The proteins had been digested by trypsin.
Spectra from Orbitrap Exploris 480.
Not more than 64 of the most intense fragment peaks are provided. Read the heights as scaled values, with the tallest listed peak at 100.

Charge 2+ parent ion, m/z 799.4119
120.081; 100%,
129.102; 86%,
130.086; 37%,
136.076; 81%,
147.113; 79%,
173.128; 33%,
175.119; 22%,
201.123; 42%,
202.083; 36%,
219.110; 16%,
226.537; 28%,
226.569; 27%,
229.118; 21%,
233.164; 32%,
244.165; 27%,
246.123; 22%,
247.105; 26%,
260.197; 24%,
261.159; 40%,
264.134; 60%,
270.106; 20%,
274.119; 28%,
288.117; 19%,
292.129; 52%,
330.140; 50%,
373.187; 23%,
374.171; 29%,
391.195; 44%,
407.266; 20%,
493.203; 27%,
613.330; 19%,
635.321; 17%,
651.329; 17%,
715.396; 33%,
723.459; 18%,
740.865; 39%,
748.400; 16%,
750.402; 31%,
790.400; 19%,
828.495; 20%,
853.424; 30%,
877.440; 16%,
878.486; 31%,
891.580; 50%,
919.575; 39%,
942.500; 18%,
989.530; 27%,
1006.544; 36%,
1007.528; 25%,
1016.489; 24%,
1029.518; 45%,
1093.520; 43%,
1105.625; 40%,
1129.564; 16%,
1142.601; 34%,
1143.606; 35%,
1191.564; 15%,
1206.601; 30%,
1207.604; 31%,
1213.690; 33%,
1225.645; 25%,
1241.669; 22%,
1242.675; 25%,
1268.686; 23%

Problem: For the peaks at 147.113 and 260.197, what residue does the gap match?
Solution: For a gap of 113.084, the match is leucine or isoleucine (L/I), with residue mass 113.084.

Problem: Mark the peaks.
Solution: y1 +K 147.113 | y2 +L 260.197 | y3 +F 407.266 | y5 +ED 651.329 | y6 +V 750.402 | y9 +VQK 1105.625 | y10 +Y 1268.686 | b2 +SN 202.083 | b3 +Q 330.140 | b4 +Y 493.203 | b10 1191.564 | y1-H2O 129.102 | y1-NH3 130.086 | y8-NH3 989.530 | internal QYV 391.195 | F immonium 120.081 | Y immonium 136.076

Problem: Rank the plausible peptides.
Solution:
1. SNQYVQKVEDFLK, 99%